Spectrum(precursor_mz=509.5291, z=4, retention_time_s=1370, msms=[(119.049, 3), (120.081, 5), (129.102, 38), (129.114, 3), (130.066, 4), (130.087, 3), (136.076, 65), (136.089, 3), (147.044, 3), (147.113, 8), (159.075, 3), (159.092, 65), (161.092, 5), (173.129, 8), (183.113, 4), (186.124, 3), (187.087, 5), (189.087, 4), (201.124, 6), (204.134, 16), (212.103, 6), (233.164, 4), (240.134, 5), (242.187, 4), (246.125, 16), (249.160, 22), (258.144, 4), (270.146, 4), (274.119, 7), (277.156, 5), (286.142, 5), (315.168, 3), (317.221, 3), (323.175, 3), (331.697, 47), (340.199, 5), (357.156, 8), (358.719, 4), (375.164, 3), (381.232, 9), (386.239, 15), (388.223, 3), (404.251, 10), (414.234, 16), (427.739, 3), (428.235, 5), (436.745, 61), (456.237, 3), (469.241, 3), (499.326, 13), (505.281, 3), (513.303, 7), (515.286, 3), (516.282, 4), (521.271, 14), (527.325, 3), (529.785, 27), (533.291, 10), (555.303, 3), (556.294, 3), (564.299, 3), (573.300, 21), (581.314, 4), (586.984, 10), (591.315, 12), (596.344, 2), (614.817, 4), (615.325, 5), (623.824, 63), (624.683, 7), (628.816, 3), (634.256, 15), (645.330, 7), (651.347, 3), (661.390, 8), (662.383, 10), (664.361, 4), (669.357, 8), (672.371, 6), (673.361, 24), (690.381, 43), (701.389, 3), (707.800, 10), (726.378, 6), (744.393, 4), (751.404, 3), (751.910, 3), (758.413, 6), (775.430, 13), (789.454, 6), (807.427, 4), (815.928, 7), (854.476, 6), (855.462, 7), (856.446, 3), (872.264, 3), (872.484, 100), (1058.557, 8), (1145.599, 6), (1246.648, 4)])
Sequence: YLKEGVVTSWPNKESLGK, secure, 99%
Mods: none
Calculated mass: 2034.0786 Da
Mass error: +4.3 ppm
Matched intensity: 80%
Bond coverage: 17 of 17
Precursor neutral mass: 2034.087 Da
Interpreted peaks: 872.484 [y8], 159.092 [immonium W], 136.076 [immonium Y], 623.824 [y11^2+], 436.745 [y8^2+], 690.381 [b6], 129.102 [y1-H2O], 529.785 [y9^2+], 673.361 [y12^2+], 249.160 [a2], 573.300 [y10^2+], 204.134 [y2], 414.234 [int. KEGV], 246.125 [int. SW-CO], 386.239 [y4-H2O], 521.271 [y9-NH3^2+], 775.430 [y7], 591.315 [b5], 533.291 [y5], 586.984 [y16^3+], 404.251 [y4], 357.156 [int. TSW-H2O], 147.113 [y1], 669.357 [int. PNKESL], 661.390 [y6], 1058.557 [y9], 173.129 [int. VT-CO], 815.928 [y15^2+], 274.119 [int. SW], 624.683 [y17^3+], 855.462 [y8-NH3], 758.413 [y7-NH3], 672.371 [b6-H2O], 212.103 [int. PN], 201.124 [int. VT], 789.454 [b7], 1145.599 [y10], 854.476 [y8-H2O], 340.199 [int. PNK], 428.235 [y8-NH3^2+], 286.142 [int. EGV], 277.156 [b2], 161.092 [int. TS-CO], 614.817 [y11-H2O^2+], 664.361 [y12-H2O^2+], 516.282 [b4-H2O], 189.087 [int. TS], 258.144 [y5-H2O^2+], 242.187 [int. LK], 807.427 [b14-H2O^2+], 183.113 [int. VT-H2O], 1246.648 [y11], 751.910 [b13^2+], 427.739 [y8-H2O^2+], 469.241 [int. PNKE], 130.087 [y1-NH3], 317.221 [y3], 388.223 [y7^2+], 186.124 [y2-H2O], 315.168 [int. KEG], 564.299 [y10-H2O^2+], 375.164 [int. TSW], 751.404 [y14^2+], 515.286 [y5-H2O]

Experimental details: Biological source: Akkermansia muciniphila ATCC BAA-835. Recorded for this sample: strain: MucT (ATCC BAA-835); material: cells; medium: basal medium; treatment: vehicle control; time: 21 h. The digesting enzyme was trypsin. Instrument = Orbitrap Exploris 480; fragmentation = HCD.